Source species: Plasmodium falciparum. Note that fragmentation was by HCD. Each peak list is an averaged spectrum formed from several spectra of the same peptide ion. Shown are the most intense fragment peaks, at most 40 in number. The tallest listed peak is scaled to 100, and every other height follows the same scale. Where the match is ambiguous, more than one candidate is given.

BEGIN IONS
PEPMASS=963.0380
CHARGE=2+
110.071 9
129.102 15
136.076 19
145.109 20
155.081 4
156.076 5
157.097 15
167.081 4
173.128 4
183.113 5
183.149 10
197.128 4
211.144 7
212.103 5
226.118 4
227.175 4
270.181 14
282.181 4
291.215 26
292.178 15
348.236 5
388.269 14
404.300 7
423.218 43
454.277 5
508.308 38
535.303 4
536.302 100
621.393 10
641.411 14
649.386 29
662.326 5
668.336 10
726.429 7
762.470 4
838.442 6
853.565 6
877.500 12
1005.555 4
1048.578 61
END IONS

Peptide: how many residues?
Number of residues: 16.

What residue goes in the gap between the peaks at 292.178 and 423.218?
With a residue mass of 131.040, methionine (M) matches the gap of 131.040.

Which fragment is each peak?
- y(6), 668.336
- y(8) +AV, 838.442
- y(10) +PI, 1048.578
- b(1) +(itraq4)-F, 292.178
- b(2) +M, 423.218
- b(3) +L, 536.302
- b(4) +I, 649.386
- b(5) +I, 762.470
- b(6) +D, 877.500
- a(3), 508.308
- a(4), 621.393
- int(VG-CO), 129.102
- int(VG), 157.097
- int(PI-CO), 183.149
- int(PI), 211.144
- int(LI), 227.175
- int(PIA), 282.181
- Y immonium, 136.076
- intact tag, 145.109

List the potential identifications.
(itraq4)-FMLIIDPIAVGATTYR 99%

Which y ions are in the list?
y6, y8 and y10.

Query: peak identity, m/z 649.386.
m/z 649.386 is b(4): the first 4 residues (FMLI), charge 1+.